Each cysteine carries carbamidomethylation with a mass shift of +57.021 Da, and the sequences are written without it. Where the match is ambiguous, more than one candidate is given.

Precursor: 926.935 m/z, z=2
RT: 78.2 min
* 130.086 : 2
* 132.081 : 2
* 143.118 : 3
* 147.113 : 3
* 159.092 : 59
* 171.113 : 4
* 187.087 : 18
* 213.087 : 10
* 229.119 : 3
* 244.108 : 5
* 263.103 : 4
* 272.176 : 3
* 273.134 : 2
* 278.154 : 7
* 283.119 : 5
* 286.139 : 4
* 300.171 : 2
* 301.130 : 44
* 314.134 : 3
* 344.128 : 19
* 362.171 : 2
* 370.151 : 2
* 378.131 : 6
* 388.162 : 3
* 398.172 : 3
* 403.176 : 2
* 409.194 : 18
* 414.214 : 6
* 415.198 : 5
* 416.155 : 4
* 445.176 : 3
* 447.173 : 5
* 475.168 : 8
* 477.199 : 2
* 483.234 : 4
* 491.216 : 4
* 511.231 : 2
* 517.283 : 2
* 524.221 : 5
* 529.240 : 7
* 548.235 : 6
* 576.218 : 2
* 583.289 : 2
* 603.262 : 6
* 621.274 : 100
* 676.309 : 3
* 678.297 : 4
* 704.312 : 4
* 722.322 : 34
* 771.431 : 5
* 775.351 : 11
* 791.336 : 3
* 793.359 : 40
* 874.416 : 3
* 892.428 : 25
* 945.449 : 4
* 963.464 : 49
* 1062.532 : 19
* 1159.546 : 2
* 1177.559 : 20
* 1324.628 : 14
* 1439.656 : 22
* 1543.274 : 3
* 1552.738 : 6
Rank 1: GGWLDFDVAVATPDMMK
Reliability: 99%
Mods: none; Theoretical neutral mass: 1851.8535 Da; Explained intensity: 90%; Bond coverage: 14 of 16; Measured neutral mass: 1851.855 Da; Residues whose order the peaks leave open: G1-W3
Labelled peaks: 147.113 (y1) | 278.154 (y2) | 409.194 (y3) | 524.221 (y4) | 621.274 (y5) | 722.322 (y6) | 793.359 (y7) | 892.428 (y8) | 963.464 (y9) | 1062.532 (y10) | 1177.559 (y11) | 1324.628 (y12) | 1439.656 (y13) | 1552.738 (y14) | 301.130 (b3) | 414.214 (b4) | 529.240 (b5) | 676.309 (b6) | 791.336 (b7) | 130.086 (y1-NH3) | 603.262 (y5-H2O) | 704.312 (y6-H2O) | 775.351 (y7-H2O) | 874.416 (y8-H2O) | 945.449 (y9-H2O) | 1159.546 (y11-H2O) | 283.119 (b3-H2O) | 511.231 (b5-H2O) | 273.134 (a3) | 143.118 (int VA-CO) | 171.113 (int VA) | 213.087 (int PD) | 229.119 (int LD) | 244.108 (int GW) | 263.103 (int DF) | 272.176 (int WL-CO) | 286.139 (int DVA) | 300.171 (int WL) | 314.134 (int TPD) | 344.128 (int PDM) | 362.171 (int FDV) | 378.131 (int DFD) | 415.198 (int WLD) | 445.176 (int TPDM) | 475.168 (int PDMM) | 477.199 (int DFDV) | 491.216 (int LDFD) | 159.092 (immonium W)

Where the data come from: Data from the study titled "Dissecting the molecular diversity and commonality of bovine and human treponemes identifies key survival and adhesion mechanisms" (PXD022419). Recorded for this sample: organism: Treponema phagedenis; material: cell pellet. The peptides result from digestion with trypsin. Instrument used: Q Exactive.